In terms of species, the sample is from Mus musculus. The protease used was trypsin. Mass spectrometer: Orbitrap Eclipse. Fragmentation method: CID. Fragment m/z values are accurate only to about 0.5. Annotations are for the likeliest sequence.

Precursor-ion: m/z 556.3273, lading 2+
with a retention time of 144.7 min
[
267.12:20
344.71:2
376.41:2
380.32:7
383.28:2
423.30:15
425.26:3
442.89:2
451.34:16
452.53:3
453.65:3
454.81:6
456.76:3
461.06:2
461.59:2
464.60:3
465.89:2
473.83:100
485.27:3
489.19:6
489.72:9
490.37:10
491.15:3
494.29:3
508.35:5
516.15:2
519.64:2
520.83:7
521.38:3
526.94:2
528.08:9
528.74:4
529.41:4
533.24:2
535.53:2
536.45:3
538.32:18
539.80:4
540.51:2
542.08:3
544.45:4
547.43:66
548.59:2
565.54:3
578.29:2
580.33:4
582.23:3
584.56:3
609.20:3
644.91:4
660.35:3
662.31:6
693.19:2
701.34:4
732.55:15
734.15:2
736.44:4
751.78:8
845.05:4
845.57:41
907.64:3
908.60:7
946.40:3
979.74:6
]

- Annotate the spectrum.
  * 267.12 = y(2) +TF
* 380.32 = y(3) +L
* 736.44 = y(6) +WGI
* 376.41 = b(1) +[TMTpro]-A
* 732.55 = b(4) +WGI
* 845.57 = b(5) +L
* 544.45 = b(2)-H2O
* 547.43 = precursor-H2O²⁺

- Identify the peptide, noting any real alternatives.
  [TMTpro]-AWGILTF
ID confidence: good, 85%
Alternatives: something unlisted (speculative, 15%)

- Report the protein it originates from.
  Small ribosomal subunit protein mS34 (Mrps34, Q9JIK9), residues 114 to 120.

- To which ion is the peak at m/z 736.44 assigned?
  m/z 736.44, ion y(6), the last 6 residues (WGILTF), charge 1+.

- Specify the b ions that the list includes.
  b1, b4 and b5.